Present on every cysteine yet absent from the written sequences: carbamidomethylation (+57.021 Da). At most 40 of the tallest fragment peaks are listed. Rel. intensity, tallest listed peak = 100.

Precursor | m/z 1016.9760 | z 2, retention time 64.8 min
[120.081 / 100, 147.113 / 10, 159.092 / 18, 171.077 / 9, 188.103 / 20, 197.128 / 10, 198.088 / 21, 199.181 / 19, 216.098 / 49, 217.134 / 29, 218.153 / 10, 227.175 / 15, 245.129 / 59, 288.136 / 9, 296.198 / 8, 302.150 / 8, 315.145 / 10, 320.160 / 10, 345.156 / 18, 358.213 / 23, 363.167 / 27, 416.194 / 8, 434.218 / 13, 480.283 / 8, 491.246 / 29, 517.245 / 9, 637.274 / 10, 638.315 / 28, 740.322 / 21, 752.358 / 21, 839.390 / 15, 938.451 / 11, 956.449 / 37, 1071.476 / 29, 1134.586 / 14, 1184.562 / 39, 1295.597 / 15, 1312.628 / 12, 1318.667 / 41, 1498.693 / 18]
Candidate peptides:
* NTFATWQLDGFNFGSEAK: 99%
Mods: none
Formula: C93H129N23O29
Intensity explained: 64%
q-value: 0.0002
Protein match: Trypsin domain-containing protein (TPE_2799, S6A5D3)
Residues the ladder does not order: N1-T2, A4-T5, G10-F11, G14-E16
Interpreted peaks:
147.11: y(1)
218.15: y(2)
491.25: y(5)
638.32: y(6)
752.36: y(7)
956.45: y(9)
1071.48: y(10)
1184.56: y(11)
1312.63: y(12)
1498.69: y(13)
216.10: b(2)
363.17: b(3)
1295.60: y(12)-NH3
198.09: b(2)-H2O
345.16: b(3)-H2O
416.19: b(4)-H2O
517.25: b(5)-H2O
188.10: a(2)
288.14: int(TW)
302.15: int(TFA-H2O)
315.15: int(WQ)
320.16: int(TFA)
120.08: imm(F)
159.09: imm(W)
Likely interfering peptide: ILEPFLPSPVVVGSDGNYK (2+), giving b(2) 227.18, y(7) 740.32, y(8) 839.39, y(11) 1134.59, y(13) 1318.67

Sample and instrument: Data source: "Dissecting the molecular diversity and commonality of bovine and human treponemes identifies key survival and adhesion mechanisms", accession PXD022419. Recorded for this sample: organism: Treponema pedis; material: cell pellet. Digested with trypsin. Mass spectrometer: Q Exactive.